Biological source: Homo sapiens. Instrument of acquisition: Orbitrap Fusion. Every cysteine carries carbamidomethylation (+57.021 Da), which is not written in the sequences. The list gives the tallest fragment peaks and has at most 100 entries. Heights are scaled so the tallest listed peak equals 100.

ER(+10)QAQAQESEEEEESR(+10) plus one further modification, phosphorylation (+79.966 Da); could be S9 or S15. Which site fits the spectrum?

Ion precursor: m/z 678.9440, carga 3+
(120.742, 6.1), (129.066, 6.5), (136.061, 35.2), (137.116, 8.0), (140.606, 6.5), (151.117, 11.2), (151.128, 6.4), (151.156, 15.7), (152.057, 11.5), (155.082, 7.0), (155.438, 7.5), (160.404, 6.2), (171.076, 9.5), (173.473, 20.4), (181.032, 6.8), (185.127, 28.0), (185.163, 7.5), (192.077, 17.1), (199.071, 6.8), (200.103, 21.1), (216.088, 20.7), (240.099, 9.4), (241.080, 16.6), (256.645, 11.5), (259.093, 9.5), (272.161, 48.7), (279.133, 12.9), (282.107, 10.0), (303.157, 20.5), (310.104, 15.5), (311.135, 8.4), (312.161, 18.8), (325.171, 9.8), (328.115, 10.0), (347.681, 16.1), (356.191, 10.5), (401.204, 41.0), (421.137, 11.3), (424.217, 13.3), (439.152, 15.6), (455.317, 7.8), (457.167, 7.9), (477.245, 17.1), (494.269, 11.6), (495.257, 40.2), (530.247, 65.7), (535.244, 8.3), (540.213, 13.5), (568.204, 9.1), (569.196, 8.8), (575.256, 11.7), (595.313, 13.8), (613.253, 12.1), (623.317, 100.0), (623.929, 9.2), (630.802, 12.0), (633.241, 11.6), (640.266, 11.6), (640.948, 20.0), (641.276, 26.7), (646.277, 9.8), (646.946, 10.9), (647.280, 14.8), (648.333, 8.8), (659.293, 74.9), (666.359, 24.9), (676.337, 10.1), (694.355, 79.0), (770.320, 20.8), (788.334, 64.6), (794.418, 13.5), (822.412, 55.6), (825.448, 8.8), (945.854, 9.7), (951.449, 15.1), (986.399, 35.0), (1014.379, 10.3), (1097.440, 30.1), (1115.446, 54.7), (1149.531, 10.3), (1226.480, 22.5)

Modified at S9: ER(+10)QAQAQES(ph)EEEEESR(+10). With the modification on S9 there is a fit to y4+ at 530.247, y5+ at 659.293 and y6+ at 788.334; with it on S15 there is not.

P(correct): 99%
Peak assignments: 185.13 -> y1+; 200.10 -> internal QA; 241.08 -> internal EE-H2O; 259.09 -> internal EE; 272.16 -> y2+; 279.13 -> b2-NH3+; 303.16 -> b5-H2O++; 312.16 -> b5++; 347.68 -> b6++; 401.20 -> y3+; 424.22 -> b3+; 477.25 -> b4-H2O+; 494.27 -> internal R(+10)QAQ; 495.26 -> b4+; 530.25 -> y4+; 595.31 -> a5+; 623.32 -> b5+; 641.28 -> y5-H2O+; 659.29 -> y5+; 666.36 -> a6+; 676.34 -> b6-H2O+; 694.36 -> b6+; 770.32 -> y6-H2O+; 788.33 -> y6+; 794.42 -> a7+; 822.41 -> b7+; 951.45 -> b8+; 986.40 -> y8-H3PO4+; 1115.45 -> y9-H3PO4+; 1149.53 -> b10-H3PO4+